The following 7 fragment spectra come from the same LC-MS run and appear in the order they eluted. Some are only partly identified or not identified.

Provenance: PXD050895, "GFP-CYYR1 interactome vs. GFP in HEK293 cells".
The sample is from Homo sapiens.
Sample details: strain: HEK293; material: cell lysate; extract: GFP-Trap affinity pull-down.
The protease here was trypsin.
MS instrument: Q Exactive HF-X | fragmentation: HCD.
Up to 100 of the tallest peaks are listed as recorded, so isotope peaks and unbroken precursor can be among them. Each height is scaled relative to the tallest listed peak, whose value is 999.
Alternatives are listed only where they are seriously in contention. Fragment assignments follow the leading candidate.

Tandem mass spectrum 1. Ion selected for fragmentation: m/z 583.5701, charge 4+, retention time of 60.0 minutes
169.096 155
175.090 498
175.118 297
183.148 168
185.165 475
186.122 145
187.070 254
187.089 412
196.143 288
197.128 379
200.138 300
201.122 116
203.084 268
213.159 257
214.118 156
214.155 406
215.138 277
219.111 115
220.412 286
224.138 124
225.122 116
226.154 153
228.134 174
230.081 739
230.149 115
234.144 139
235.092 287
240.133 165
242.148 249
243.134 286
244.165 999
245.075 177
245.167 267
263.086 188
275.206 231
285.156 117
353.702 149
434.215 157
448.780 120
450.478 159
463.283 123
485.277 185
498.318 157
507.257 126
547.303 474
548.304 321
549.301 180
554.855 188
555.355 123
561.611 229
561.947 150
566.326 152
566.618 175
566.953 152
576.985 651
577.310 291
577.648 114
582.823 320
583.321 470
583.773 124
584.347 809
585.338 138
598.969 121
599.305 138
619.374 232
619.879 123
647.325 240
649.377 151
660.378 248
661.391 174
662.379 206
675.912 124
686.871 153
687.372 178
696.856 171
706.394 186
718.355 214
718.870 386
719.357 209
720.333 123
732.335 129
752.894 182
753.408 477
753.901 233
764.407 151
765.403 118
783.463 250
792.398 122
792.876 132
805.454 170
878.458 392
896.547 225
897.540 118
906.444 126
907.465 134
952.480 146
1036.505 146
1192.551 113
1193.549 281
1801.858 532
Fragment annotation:
ion	m/z
y2+	234.144
y4+	463.283
y6+	649.377
y7+	764.407
y8+	878.458
y13++	686.871
b2+	263.086
b2-H2O+	245.075
a2+	235.092
y13++ isotope	687.372
Peptide call: MMANGILKVPAINVNDSVTKSK via the M+1 peak [75%]; or MMAN(deam)GILKVPAINVNDSVTKSK [10%]
A deamidated peptide is hard to tell from a heavier isotope of the unmodified one.
From protein: Adenosylhomocysteinase (AHCY, P23526); Protein positions: 167-188

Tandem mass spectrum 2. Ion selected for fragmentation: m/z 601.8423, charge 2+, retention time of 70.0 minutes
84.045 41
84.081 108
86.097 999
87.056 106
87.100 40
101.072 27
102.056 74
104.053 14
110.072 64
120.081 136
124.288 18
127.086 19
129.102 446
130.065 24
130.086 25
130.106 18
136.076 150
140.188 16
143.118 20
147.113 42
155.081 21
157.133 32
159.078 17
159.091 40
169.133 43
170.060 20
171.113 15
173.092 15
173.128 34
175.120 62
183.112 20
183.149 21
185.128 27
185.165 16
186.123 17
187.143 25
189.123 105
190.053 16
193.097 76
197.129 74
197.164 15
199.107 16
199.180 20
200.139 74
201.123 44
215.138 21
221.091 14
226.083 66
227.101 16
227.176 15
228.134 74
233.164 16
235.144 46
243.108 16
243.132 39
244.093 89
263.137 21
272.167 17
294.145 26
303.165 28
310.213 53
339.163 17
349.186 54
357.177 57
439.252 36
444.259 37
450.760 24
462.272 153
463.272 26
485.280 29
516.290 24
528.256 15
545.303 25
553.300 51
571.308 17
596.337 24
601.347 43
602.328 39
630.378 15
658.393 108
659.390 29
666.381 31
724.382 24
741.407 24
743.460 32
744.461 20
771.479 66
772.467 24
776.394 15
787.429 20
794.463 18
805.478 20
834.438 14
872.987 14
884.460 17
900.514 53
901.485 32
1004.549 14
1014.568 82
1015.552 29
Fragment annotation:
ion	m/z
y2+	189.123
y3+	303.165
y5+	545.303
y7+	741.407
b2+	221.091
b3+	349.186
b4+	462.272
b6+	658.393
b7+	771.479
b8+	900.514
b8++	450.760
b9+	1014.568
y2-H2O+	171.113
y5-NH3+	528.256
y7-NH3+	724.382
b4-H2O+	444.259
a2+	193.097
internal PV-CO	169.133
internal PV	197.129
internal NL-CO	200.139
internal IE-CO	215.138
internal EN-H2O	226.083
internal NL	228.134
internal IE	243.132
internal EN	244.093
internal IPV	310.213
internal IEN-H2O	339.163
internal IEN	357.177
internal PVIE	439.252
internal PVIEN	553.300
internal PVIENL	666.381
imm(E-H2O)	84.045
imm(K-NH3)	84.081
imm(L/I)	86.097
imm(N)	87.056
imm(E)	102.056
imm(Y)	136.076
imm(L/I) isotope	87.100
b4+ isotope	463.272
Peptide call: GYKIPVIENLG [99%]
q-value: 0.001; From protein: U2 small nuclear ribonucleoprotein A' (SNRPA1, P09661); Protein positions: 28-38

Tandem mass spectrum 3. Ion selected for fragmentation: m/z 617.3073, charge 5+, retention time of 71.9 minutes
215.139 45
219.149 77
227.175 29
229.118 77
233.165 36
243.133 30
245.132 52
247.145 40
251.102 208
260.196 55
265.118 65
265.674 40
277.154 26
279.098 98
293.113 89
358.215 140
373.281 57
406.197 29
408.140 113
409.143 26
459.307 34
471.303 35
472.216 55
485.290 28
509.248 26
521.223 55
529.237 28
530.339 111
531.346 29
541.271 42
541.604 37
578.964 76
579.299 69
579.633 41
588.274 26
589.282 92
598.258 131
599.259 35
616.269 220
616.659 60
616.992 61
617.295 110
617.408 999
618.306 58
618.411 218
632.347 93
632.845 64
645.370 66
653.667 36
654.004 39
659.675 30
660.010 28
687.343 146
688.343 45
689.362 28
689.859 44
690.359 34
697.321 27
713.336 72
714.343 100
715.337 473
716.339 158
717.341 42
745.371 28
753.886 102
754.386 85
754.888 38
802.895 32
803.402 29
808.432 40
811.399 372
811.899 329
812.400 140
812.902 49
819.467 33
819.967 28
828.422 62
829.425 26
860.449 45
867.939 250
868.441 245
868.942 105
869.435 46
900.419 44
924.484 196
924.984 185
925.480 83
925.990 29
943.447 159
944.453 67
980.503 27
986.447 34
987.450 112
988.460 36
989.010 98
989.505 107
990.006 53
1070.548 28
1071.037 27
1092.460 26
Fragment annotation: no assignments
Peptide call: not identified

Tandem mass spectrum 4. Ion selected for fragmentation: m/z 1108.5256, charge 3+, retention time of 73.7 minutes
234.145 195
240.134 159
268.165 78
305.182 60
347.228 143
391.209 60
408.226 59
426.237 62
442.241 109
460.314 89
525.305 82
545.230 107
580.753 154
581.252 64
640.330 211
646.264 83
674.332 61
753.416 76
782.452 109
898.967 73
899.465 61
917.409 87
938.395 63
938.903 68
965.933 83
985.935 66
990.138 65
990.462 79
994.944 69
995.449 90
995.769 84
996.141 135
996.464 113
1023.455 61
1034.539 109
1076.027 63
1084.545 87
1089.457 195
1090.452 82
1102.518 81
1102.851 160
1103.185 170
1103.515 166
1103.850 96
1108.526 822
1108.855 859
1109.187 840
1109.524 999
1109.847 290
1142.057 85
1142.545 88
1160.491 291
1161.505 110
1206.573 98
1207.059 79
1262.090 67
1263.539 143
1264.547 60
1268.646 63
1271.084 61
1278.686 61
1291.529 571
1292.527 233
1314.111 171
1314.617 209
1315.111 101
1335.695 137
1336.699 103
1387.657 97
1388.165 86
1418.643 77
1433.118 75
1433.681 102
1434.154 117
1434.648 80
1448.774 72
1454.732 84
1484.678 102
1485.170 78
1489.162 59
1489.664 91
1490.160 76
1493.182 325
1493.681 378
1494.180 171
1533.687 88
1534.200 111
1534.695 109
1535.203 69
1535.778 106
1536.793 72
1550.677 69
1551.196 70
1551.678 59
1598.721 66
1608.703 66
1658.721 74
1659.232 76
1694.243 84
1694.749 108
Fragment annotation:
ion	m/z
y2+	234.145
y3+	347.228
y4+	460.314
y15+	1335.695
y16+	1448.774
b17++	938.395
b18++	994.944
b19++	1023.455
b30++	1489.162
b2-H2O+	240.134
b12-H2O++	646.264
b18-H2O++	985.935
precursor-H2O+++	1102.518
precursor+++	1108.526
b17++ isotope	938.903
b18++ isotope	995.449
precursor-H2O+++ isotope	1102.851
precursor-H2O+++ 2nd isotope	1103.185
precursor-H2O+++ 3rd isotope	1103.515
precursor+++ isotope	1108.855
precursor+++ 2nd isotope	1109.187
precursor+++ 3rd isotope	1109.524
y15+ isotope	1336.699
b30++ isotope	1489.664
b30++ 2nd isotope	1490.160
Peptide call: KESE(-h2o)SCDCLQGFQLTHSLGGGTGSGMGTLLISK [10%]; or KES(-h2o)ESCDCLQGFQLTHSLGGGTGSGMGTLLISK [10%]; or KESES(-h2o)CDCLQGFQLTHSLGGGTGSGMGTLLISK [10%]; or KESESCD(-h2o)CLQGFQLTHSLGGGTGSGMGTLLISK [10%]; or another sequence or form [60%]
The doubt is over which residue is modified.

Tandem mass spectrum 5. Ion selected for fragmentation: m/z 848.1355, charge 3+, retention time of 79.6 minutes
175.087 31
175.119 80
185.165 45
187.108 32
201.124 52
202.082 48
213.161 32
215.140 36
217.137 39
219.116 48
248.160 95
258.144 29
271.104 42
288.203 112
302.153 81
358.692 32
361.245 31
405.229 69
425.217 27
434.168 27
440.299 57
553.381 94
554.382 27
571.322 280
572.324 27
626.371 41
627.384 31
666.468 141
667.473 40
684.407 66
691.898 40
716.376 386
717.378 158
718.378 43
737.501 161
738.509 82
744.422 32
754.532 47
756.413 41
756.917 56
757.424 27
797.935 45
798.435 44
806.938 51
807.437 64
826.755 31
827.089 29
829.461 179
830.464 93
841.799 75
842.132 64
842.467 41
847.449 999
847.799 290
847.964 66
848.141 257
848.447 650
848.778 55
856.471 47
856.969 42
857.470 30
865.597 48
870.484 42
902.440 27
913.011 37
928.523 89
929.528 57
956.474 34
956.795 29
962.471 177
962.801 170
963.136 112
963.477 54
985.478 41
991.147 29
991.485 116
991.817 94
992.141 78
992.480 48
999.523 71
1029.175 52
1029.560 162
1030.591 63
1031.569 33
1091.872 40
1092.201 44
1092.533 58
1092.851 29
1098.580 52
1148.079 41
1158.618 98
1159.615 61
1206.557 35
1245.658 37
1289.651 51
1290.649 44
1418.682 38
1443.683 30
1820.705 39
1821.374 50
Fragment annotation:
ion	m/z
y1+	175.119
y3+	405.229
y6+	716.376
y6++	358.692
y7+	829.461
y8+	928.523
y9+	1029.560
y10+	1158.618
y11+	1289.651
y12+	1418.682
y16++	902.440
b4+	440.299
b5+	553.381
b6+	666.468
b7+	737.501
b8+	865.597
b12++	626.371
b13++	691.898
b14++	756.413
b15++	806.938
b16++	856.471
b17++	913.011
b15-H2O++	797.935
precursor-NH3+++	841.799
internal LV-CO	185.165
internal TV	201.124
internal LV	213.161
b5+ isotope	554.382
b6+ isotope	667.473
y6+ isotope	717.378
y6+ 2nd isotope	718.378
b7+ isotope	738.509
b14++ isotope	756.917
b14++ 2nd isotope	757.424
b15-H2O++ isotope	798.435
b15++ isotope	807.437
y7+ isotope	830.464
precursor-NH3+++ isotope	842.132
precursor-NH3+++ 2nd isotope	842.467
b16++ isotope	856.969
b16++ 2nd isotope	857.470
y8+ isotope	929.528
y10+ isotope	1159.615
y11+ isotope	1290.649
Peptide call: RALVILAKGAEEMETVIPVDVMR via the M+2 peak [99%]
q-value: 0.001; From protein: Parkinson disease protein 7 (PARK7, Q99497); Protein positions: 5-27

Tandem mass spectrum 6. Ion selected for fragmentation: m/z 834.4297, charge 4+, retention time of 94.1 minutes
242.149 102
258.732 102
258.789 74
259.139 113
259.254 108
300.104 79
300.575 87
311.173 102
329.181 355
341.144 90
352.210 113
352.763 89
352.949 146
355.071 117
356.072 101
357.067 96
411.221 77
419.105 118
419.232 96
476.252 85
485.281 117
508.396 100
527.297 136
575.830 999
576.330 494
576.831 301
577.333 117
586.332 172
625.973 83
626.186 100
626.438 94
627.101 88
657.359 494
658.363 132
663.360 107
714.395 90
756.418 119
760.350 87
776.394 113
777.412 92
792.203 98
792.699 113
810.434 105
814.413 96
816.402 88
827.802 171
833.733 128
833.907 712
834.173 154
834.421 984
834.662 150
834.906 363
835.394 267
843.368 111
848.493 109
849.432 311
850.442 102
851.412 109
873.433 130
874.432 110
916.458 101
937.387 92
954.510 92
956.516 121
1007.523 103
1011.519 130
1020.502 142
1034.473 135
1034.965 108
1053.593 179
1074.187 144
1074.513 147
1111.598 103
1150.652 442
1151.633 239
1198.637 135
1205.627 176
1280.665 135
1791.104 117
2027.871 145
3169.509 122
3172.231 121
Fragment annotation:
ion	m/z
y7+	657.359
y8+	756.418
y11+	1053.593
y11++	527.297
y12+	1150.652
y12++	575.830
b3+	329.181
b4+	476.252
y5-H2O+	485.281
b3-H2O+	311.173
b23-H2O++	1280.665
y12++ isotope	576.330
y12++ 2nd isotope	576.831
y12++ 3rd isotope	577.333
y7+ isotope	658.363
Peptide call: SIQFVDWCPTGFKVGINYQPPTVVPGGDLAK via the M+1 peak [60%]; or another sequence or form [40%]

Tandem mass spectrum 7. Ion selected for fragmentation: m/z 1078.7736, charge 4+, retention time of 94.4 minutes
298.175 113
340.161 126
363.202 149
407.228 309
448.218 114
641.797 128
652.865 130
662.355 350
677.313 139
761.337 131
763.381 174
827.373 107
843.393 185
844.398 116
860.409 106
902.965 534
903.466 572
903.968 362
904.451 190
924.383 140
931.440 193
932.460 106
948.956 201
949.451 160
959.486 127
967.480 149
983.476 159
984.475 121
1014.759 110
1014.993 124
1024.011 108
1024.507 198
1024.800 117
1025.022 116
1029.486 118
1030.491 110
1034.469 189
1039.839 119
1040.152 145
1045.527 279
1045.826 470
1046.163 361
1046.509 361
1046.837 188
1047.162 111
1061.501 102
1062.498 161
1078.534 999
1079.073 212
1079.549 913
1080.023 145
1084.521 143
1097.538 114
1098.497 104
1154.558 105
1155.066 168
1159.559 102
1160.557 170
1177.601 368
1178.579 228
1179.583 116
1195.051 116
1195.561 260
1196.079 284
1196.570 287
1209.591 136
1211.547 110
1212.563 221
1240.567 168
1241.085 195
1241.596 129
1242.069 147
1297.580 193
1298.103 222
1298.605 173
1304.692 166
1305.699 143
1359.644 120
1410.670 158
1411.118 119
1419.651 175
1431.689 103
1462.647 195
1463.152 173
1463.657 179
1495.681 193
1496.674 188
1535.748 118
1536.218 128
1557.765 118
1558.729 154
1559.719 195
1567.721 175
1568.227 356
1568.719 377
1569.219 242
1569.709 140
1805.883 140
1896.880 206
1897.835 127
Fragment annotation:
ion	m/z
y10++	652.865
y15++	902.965
y16++	967.480
y17++	1024.011
y18++	1097.538
y19++	1155.066
y20++	1212.563
y21++	1241.085
y22++	1298.103
y24++	1419.651
y27+++	1045.826
b4+	448.218
b7+	761.337
b8+	860.409
b9+	931.440
b11+	1177.601
y24-H2O++	1410.670
y24-NH3++	1411.118
y27-NH3++	1559.719
b8-NH3+	843.393
b10-NH3+	1061.501
b11-H2O+	1159.559
b11-NH3+	1160.557
b34-NH3++	1896.880
internal PIS	298.175
b8-NH3+ isotope	844.398
y15++ isotope	903.466
y15++ 2nd isotope	903.968
y17++ isotope	1024.507
y27+++ isotope	1046.163
y21++ isotope	1241.596
y22++ isotope	1298.605
Peptide call: IGYNPDTVAFVPISGWNGDN(deam)M(ox)LEPSANMPWFKGWKVTR [75%]; or IGYNPDTVAFVPISGWN(deam)GDNM(ox)LEPSANMPWFKGWKVTR [10%]; or another sequence or form [15%]
The doubt is over which residue is modified.